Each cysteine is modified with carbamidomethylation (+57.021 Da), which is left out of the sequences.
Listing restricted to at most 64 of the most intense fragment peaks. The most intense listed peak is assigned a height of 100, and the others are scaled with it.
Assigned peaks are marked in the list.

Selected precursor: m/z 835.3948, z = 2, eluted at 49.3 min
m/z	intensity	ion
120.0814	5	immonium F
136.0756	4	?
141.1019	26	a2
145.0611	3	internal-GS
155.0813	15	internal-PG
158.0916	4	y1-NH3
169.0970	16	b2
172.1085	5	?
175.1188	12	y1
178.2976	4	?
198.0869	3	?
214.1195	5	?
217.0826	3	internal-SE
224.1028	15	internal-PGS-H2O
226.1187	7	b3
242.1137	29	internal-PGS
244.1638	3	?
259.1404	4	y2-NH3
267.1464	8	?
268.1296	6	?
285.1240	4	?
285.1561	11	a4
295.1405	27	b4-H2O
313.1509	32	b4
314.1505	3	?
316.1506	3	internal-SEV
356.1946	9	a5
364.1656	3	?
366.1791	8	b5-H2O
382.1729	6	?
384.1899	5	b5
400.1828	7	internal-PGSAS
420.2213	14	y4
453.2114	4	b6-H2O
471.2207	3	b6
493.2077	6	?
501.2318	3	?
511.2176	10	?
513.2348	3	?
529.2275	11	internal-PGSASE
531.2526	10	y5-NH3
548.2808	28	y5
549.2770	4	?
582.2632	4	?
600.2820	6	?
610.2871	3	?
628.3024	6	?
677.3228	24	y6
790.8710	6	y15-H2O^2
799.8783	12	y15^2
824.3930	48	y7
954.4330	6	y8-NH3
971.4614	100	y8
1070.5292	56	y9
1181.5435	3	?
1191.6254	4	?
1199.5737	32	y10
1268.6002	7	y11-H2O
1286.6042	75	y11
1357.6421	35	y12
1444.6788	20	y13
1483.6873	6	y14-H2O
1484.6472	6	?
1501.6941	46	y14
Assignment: APGSASEVFFEQGSTR
Chance of being right: 0.99
Precursor error: +0.4 ppm; Explained intensity: 87%; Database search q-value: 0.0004; Protein's organism: Zalophus californianus; Stretches of unproven order: G13-T15

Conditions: The sample comes from Zalophus californianus. Re-analysis of undepleted plasma from California sea lions with or without chronic domoic acid toxicosis, to find candidate protein markers of the disease. 31 plasma samples (14 with toxicosis, 17 without) were analysed in randomized order by label-free shotgun proteomics, with a pooled sample as technical replicate. Sample details: material: plasma, undepleted. Proteins were proteolysed with trypsin. Instrument = Orbitrap Fusion Lumos.